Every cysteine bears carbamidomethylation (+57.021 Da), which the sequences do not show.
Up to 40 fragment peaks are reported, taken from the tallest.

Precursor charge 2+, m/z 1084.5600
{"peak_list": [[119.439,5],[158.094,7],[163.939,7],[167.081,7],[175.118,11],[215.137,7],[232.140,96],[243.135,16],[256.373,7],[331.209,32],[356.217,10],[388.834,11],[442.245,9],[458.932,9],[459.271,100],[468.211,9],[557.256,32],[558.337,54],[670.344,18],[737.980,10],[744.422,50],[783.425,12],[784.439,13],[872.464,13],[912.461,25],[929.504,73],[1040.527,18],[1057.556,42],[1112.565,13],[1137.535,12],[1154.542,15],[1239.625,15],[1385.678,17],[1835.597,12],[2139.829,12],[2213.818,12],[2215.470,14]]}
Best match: SDPSVALLQ[Deamidated]QAQGQWVQVGR
Estimated confidence: 0.70
Alternative assignments: SDPSVALLQQ[Deamidated]AQGQWVQVGR [0.30]
Measured neutral mass: 2167.105 Da
Fragment annotation, taking the likeliest candidate:
mz,ion
459.271,y4
232.140,y2
929.504,y8
558.337,y5
744.422,y6
1057.556,y9
557.256,b6
331.209,y3
912.461,b9
670.344,b7
1040.527,b10
1385.678,y12
243.135,int. LQ[Deamidated]
1239.625,b12
872.464,y7
783.425,b8
175.118,y1
356.217,int. LLQ[Deamidated]
468.211,b5-H2O
442.245,y4-NH3
215.137,int. LQ[Deamidated]-CO
158.094,y1-NH3

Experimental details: The sample was taken from Homo sapiens. Proteins were proteolysed with trypsin. Frag. method: HCD.